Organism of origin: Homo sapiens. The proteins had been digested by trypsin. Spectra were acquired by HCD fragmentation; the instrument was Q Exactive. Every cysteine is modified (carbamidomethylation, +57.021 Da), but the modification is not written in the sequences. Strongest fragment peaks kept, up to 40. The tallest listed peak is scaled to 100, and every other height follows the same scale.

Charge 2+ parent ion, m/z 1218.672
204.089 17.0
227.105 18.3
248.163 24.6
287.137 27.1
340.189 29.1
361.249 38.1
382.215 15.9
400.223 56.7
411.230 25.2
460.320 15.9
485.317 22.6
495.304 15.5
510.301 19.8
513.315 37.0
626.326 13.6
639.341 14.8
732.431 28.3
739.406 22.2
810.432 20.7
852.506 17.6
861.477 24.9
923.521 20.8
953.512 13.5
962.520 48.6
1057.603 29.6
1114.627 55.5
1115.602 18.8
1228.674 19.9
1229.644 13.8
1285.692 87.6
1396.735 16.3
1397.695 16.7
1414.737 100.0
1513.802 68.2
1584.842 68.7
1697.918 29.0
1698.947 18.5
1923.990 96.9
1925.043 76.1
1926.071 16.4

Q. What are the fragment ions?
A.
ion	m/z
y2	248.163
y3	361.249
y4	460.320
y7	732.431
y8	861.477
y10	1057.603
y11	1114.627
y12	1228.674
y13	1285.692
y14	1414.737
y15	1513.802
y16	1584.842
y17	1697.918
y19 2+	962.520
b6	513.315
b8	739.406
b10	923.521
y14-H2O	1396.735
y14-NH3	1397.695
y19-H2O 2+	953.512
b6-H2O	495.304
a6	485.317
int PE	227.105
int TGGA	287.137
int PEL	340.189
int APEL	411.230
int PELAV	510.301
int PELAVE	639.341

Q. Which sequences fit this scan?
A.
#1 IITGGAPELAVEGNGPVESNAVLTK [99%]

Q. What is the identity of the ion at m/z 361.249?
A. The peak at m/z 361.249 is assigned to y3, which represents the last 3 residues (LTK), charge 1+.

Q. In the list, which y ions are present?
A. y2, y3, y4, y7, y8, y10, y11, y12, y13, y14, y15, y16, y17 and y19.